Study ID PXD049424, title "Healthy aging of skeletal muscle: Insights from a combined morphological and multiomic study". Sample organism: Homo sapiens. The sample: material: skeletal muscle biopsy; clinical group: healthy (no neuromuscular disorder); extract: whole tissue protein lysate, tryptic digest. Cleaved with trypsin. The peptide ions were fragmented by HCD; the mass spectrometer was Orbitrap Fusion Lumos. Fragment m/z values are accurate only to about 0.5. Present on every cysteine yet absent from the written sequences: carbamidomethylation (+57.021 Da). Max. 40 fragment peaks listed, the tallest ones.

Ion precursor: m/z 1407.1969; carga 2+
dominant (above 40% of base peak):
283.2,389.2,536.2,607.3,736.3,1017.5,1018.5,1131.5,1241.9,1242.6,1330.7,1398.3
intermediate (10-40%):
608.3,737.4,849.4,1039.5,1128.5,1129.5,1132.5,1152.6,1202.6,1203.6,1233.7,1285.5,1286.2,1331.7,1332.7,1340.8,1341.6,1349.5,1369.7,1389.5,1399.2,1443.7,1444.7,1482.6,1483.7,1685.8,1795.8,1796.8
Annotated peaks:
389.2: y4
536.2: y5
607.3: y6
608.3: y6 isotope
736.3: y7
737.4: y7 isotope
849.4: y8
1017.5: y10
1018.5: y10 isotope
1039.5: b20++
1128.5: b11
1129.5: b11 isotope
1131.5: y11
1132.5: y11 isotope
1202.6: y12
1203.6: y12 isotope
1242.6: y24++
1285.5: y25++
1331.7: y13
1332.7: y13 isotope
1340.8: y26-H2O++
1349.5: y26++
1369.7: b13
1398.3: parent-H2O++
1444.7: y14
1482.6: b14
1483.7: b14 isotope
1685.8: y16
1796.8: b17
Best hit: DQSPGKGTLEDQIIQ[Deamidated]ANPALEAFGNAK [55%]; or DQSPGKGTLEDQIIQAN[Deamidated]PALEAFGNAK [35%]
These differ only in where the modification sits.
Protein match: Myosin-7 (MYH7, P12883)
Taxon: Homo sapiens
Observed mass: 2812.379 Da